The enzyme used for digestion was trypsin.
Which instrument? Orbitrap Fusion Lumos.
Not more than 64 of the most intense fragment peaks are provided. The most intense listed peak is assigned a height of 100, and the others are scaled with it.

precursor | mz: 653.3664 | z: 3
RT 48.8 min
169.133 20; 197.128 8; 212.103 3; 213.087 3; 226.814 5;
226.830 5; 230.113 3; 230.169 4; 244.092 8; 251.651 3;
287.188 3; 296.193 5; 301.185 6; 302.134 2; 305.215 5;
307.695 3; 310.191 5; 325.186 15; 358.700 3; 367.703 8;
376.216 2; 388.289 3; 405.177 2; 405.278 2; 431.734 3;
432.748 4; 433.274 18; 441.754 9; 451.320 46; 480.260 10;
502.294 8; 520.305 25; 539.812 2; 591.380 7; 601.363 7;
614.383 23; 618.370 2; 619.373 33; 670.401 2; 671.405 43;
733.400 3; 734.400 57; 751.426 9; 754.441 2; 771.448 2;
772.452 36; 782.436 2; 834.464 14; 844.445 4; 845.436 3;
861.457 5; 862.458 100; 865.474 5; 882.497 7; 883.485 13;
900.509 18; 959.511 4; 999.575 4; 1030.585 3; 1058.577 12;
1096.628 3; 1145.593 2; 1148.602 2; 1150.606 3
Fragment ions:
- y1 +K(+304.21), 451.32
- y2 +Y, 614.38
- y2²⁺, 307.70
- y3 +G, 671.41
- y4 +T, 772.45
- y5 +Q, 900.51
- y6 +V, 999.58
- y7 +P, 1096.63
- b1 +(+304.21)-Q, 433.27
- b2 +S, 520.31
- b3 +V, 619.37
- b4 +D, 734.40
- b5 +Q, 862.46
- b6 +P, 959.51
- b7 +V, 1058.58
- y4-H2O, 754.44
- y5-H2O, 882.50
- y5-NH3, 883.49
- y5-H2O²⁺, 441.75
- y7-H2O²⁺, 539.81
- b2-H2O, 502.29
- b3-H2O, 601.36
- b5-H2O, 844.45
- b5-NH3, 845.44
- a1, 405.28
- a3, 591.38
- a5, 834.46
- a7, 1030.59
- int(PV-CO), 169.13
- int(PV), 197.13
- int(QT-H2O), 212.10
- int(QT), 230.11
- int(DQ), 244.09
- int(SVD), 302.13
- int(QPV), 325.19
- intact tag, 305.22
Peptide call: (+304.21)-QSVDQPVQTGYK(+304.21)
Estimated confidence: 99%
Not ruled out: none found
Mass error: +0.4 ppm | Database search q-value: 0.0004 | Order not shown by the fragments: none